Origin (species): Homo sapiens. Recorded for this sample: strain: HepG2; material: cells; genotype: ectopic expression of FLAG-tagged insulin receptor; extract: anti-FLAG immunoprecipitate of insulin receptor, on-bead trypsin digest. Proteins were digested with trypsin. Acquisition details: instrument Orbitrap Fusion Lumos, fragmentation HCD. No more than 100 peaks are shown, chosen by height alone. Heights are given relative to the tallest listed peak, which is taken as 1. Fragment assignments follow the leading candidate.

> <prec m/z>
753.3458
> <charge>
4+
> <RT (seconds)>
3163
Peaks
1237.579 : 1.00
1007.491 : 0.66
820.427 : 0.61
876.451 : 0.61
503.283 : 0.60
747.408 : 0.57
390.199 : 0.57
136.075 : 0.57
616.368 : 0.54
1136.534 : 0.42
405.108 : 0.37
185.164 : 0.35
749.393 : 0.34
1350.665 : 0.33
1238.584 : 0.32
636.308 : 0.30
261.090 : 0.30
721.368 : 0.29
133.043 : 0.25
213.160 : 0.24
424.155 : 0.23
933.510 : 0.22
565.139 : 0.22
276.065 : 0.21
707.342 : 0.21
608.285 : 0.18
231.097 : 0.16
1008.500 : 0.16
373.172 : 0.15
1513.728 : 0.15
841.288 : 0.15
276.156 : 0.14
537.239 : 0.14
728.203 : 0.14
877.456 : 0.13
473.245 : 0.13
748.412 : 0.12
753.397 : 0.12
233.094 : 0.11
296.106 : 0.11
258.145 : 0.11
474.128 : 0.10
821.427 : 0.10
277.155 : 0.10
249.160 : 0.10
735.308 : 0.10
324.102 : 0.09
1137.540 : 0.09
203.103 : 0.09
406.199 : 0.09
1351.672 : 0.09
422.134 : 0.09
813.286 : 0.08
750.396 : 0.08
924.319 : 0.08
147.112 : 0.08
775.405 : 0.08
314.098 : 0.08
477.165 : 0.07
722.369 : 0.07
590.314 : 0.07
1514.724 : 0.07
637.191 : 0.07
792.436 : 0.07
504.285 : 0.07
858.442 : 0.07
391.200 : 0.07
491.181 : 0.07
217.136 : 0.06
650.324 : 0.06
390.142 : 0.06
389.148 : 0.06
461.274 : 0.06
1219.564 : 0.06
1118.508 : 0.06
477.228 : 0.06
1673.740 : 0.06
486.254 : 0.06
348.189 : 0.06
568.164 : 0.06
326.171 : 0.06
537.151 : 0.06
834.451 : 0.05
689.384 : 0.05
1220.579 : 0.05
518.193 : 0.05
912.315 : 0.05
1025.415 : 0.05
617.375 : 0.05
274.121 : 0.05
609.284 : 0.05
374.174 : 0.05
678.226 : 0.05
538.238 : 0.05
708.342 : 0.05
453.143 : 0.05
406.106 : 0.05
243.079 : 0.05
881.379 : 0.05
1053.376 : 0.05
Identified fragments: 147.112 y(1), 276.156 y(2), 390.199 y(3), 503.283 y(4), 616.368 y(5), 747.408 y(6), 876.451 y(7), 1007.491 y(8), 1136.534 y(9), 1237.579 y(10), 1350.665 y(11), 1513.728 y(12), 213.160 b(2), 473.245 b(4), 636.308 b(5), 749.393 b(6), 820.427 b(7), 933.510 b(8), 258.145 y(2)-H2O, 373.172 y(3)-NH3, 486.254 y(4)-NH3, 858.442 y(7)-H2O, 1219.564 y(10)-H2O, 185.164 a(2), 792.436 a(7), 203.103 int TE-CO, 231.097 int TE, 233.094 int ME-CO, 243.079 int ME-H2O, 249.160 int YL-CO, 261.090 int ME, 274.121 int IC[+57.0215], 276.065 int C[+57.0215]D, 277.155 int YL, 296.106 int C[+57.0215]Y-CO, 324.102 int C[+57.0215]Y, 374.174 int EML, 389.148 int IC[+57.0215]D, 405.108 int C[+57.0215]DE, 406.199 int EYL, 424.155 int MEY, 453.143 int EC[+57.0215]Y, 461.274 int YLAI, 491.181 int TEME, 518.193 int IC[+57.0215]DE, 537.239 int MEYL, 538.238 int C[+57.0215]YIT, 565.139 int C[+57.0215]DEC[+57.0215], 133.043 immonium C(cam), 136.075 immonium Y, 391.200 y(3) isotope, 504.285 y(4) isotope, 617.375 y(5) isotope, 748.412 y(6) isotope, 750.396 b(6) isotope, 821.427 b(7) isotope, 877.456 y(7) isotope, 1008.500 y(8) isotope, 1137.540 y(9) isotope, 1238.584 y(10) isotope, 1351.672 y(11) isotope, 1514.724 y(12) isotope
Call: LVMEYLAIC[+57.0215]DEC[+57.0215]YITEMEMLLNEK
Assignment confidence: confident
Modified residues: carbamidomethylation on C9 and carbamidomethylation on C12 | Monoisotopic mass: 3009.3554 Da | Mass error: -0.4 ppm | Share of listed intensity explained: 81% | Organism: Homo sapiens | Observed mass: 3009.354 Da